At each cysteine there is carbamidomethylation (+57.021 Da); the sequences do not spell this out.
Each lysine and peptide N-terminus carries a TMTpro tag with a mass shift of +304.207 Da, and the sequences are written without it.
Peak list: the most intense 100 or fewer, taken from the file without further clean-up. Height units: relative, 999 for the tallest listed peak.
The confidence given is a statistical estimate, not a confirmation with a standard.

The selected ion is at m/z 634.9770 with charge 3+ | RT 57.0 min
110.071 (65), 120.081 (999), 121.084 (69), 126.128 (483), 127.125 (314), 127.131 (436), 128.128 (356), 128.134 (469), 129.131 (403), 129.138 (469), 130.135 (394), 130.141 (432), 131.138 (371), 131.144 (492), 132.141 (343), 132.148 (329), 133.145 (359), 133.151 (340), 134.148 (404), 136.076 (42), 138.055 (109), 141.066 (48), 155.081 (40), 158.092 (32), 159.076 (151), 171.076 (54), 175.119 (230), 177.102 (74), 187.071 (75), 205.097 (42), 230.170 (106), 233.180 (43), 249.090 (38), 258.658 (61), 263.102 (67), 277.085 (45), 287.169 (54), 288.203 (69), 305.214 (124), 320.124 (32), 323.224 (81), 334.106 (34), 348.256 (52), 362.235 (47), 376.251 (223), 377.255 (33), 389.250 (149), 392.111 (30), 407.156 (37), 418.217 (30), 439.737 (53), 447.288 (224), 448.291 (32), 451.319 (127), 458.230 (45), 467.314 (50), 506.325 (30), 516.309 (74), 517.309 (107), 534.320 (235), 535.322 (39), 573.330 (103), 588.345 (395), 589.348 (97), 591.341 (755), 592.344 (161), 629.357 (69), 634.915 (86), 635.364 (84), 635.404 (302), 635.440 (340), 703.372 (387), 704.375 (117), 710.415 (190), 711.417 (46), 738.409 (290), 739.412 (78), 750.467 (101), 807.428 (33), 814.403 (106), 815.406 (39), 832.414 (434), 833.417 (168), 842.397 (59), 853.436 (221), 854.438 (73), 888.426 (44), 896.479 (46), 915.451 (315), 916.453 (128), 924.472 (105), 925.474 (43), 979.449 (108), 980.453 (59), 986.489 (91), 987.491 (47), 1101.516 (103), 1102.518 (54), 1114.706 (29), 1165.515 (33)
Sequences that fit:
- AASGFN[+0.9840]AM[+15.9949]EDAQTLR | very high
Modifications: deamidation on N6 and oxidation on M8
Theoretical neutral mass: 1901.9114 Da
Mass error: -1.2 ppm
Explained intensity: 87%
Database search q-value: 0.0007
Source protein: Annexin A4 (ANXA4, P09525)
Species: Homo sapiens
Precursor neutral mass: 1901.909 Da
Ions assigned: imm. F 120.081 | imm. F iso1 121.084 | reporter ion 126.128 | reporter ion 127.125 | reporter ion 127.131 | reporter ion 128.128 | reporter ion 128.134 | reporter ion 129.131 | reporter ion 129.138 | reporter ion 130.135 | reporter ion 130.141 | reporter ion 131.138 | reporter ion 131.144 | reporter ion 132.141 | reporter ion 132.148 | reporter ion 133.145 | reporter ion 133.151 | reporter ion 134.148 | int AS-H2O 141.066 | y1-NH3+ 158.092 | int AS 159.076 | y1+ 175.119 | int GF-CO 177.102 | int N[+0.9840]A 187.071 | int GF 205.097 | int M[+15.9949]E-CO 249.090 | int FN[+0.9840] 263.102 | int M[+15.9949]E 277.085 | y2+ 288.203 | intact tag 305.214 | int GFN[+0.9840] 320.124 | int N[+0.9840]AM[+15.9949] 334.106 | a1+ 348.256 | b1+ 376.251 | b1+ iso1 377.255 | y3+ 389.250 | int M[+15.9949]ED 392.111 | int SGFN[+0.9840] 407.156 | b2+ 447.288 | b2+ iso1 448.291 | a3+ 506.325 | b3-H2O+ 516.309 | y4+ 517.309 | b3+ 534.320 | b3+ iso1 535.322 | b4-H2O+ 573.330 | y5+ 588.345 | y5+ iso1 589.348 | b4+ 591.341 | b4+ iso1 592.344 | y6+ 703.372 | y6+ iso1 704.375 | a5+ 710.415 | a5+ iso1 711.417 | b5+ 738.409 | b5+ iso1 739.412 | y7-H2O+ 814.403 | y7-H2O+ iso1 815.406 | y7+ 832.414 | y7+ iso1 833.417 | b6+ 853.436 | b6+ iso1 854.438 | a7+ 896.479 | y8-CH4SO+ 915.451 | y8-CH4SO+ iso1 916.453 | b7+ 924.472 | b7+ iso1 925.474 | y8+ 979.449 | y8+ iso1 980.453 | y9-CH4SO+ 986.489 | y9-CH4SO+ iso1 987.491 | y10-CH4SO+ 1101.516 | y10-CH4SO+ iso1 1102.518 | y10+ 1165.515

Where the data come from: Sample organism: Homo sapiens. Digestion of the proteins employed trypsin. Measured on Orbitrap Exploris 480 (HCD).